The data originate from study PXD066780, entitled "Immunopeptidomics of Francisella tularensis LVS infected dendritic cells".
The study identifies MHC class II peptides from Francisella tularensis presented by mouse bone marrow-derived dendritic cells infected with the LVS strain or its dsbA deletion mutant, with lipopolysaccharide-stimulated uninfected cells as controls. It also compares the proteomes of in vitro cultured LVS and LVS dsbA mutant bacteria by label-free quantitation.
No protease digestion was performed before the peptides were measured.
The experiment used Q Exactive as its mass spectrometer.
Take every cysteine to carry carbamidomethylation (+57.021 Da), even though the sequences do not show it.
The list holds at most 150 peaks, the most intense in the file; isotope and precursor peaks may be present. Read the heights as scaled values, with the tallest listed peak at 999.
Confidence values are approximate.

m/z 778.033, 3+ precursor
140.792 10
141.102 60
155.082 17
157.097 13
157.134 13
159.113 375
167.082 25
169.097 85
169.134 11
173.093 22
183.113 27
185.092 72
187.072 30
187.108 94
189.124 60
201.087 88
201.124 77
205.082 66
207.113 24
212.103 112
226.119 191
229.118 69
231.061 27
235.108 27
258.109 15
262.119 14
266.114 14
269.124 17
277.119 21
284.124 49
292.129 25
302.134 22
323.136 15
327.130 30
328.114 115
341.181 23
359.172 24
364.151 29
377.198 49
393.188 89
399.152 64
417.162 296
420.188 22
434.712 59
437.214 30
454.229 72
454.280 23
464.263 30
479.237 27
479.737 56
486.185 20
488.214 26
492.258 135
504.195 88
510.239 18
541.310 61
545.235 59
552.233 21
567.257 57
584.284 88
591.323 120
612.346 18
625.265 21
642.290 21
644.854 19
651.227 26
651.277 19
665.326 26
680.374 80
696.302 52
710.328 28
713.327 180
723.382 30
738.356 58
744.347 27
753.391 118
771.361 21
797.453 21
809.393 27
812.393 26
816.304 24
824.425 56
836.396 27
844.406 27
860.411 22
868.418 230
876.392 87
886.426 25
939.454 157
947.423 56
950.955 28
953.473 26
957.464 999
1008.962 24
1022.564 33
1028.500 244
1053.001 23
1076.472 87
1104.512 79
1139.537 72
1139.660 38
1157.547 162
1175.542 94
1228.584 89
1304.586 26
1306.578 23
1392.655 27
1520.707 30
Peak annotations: 205.082 y2+ +DA, 417.162 y4+ +PD, 504.195 y5+ +S, 860.411 y8+ +SRL, 957.464 y9+ +P, 479.237 y9++, 1028.500 y10+ +A, 1157.547 y11+ +E, 1228.584 y12+ +A, 229.118 b2+ +LD, 454.229 b5+ +PAG, 665.326 b7+ +PN, 812.393 b8+ +F, 1104.512 b10+ +EY, 1175.542 b11+ +A, 1304.586 b12+ +E, 187.072 y2-H2O+, 399.152 y4-H2O+, 486.185 y5-H2O+, 939.454 y9-H2O+, 1139.537 y11-H2O+, 201.124 a2+, 141.102 int PA-CO, 155.082 int GP, 157.097 int PS-CO, 167.082 int PS-H2O, 169.097 int PA, 173.093 int AE-CO, 185.092 int PS, 201.087 int AE, 207.113 int YA-CO, 212.103 int PN, 226.119 int PAG, 231.061 int DD, 235.108 int YA, 262.119 int NF, 269.124 int GPN, 277.119 int FE, 284.124 int DPA, 328.114 int PDD, 359.172 int PNF, 364.151 int EYA, 437.214 int PAGPN, 454.280 int PSRL, 488.214 int PNFE, 541.310 int PSRLS, 584.284 int PAGPNF, 651.277 int PNFEY
Candidate: LDPAGPNFEYAEAPSRLSPDDA (prob. 0.99)
PTMs: none
Molecular formula: C102H150N26O37
Calculated mass: 2331.0655 Da
From protein: Lipoprotein lipase (Lpl, P11152)
Species: Mus musculus
Neutral mass: 2331.077 Da
Order not shown by the fragments: L1-D2, P3-G5, P6-N7, E9-Y10, S15-L17, P19-D20, D21-A22